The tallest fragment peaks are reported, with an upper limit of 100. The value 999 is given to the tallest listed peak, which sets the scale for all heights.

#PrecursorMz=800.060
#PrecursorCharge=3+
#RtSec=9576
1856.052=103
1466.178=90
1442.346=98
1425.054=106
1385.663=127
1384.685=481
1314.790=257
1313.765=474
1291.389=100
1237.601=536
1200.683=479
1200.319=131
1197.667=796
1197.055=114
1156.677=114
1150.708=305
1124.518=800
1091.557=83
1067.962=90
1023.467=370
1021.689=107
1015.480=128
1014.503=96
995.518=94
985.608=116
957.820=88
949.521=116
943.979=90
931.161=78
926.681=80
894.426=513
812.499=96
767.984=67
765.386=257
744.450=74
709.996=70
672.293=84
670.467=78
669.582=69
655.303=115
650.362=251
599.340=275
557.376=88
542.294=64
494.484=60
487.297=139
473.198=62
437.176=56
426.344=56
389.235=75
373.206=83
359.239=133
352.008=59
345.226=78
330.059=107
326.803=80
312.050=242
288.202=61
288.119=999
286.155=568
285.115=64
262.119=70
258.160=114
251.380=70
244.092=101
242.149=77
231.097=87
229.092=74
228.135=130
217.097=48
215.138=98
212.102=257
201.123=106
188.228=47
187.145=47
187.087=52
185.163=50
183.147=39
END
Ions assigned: y2 = 288.20, y3 = 359.24, y4 = 487.30, y5 = 650.36, y6 = 765.39, y7 = 894.43, y8 = 1023.47, y9 = 1124.52, y10 = 1237.60, b4 = 473.20, b2-18 = 212.10, b6-18 = 655.30
Candidate: [Carbamyl]-SVNESLNNLFITEEDYQALR (confidence 0.99)
Modified residues: carbamylation on the N-terminus
Calculated monoisotopic mass: 2397.1448 Da
Share of listed intensity explained: 27%
Bond coverage: 10 of 19
Protein: Clathrin heavy chain 1 (CLTC, Q00610)
Residues: 1462-1481
Organism: Homo sapiens
Observed mass: 2397.158 Da

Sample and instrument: Species: Homo sapiens. Recorded for this sample: material: cell lysate tryptic digest; method: 1D RP UHPLC-MS/MS, 180 min gradient. Protease for the digest: trypsin. Fragmentation mode: HCD.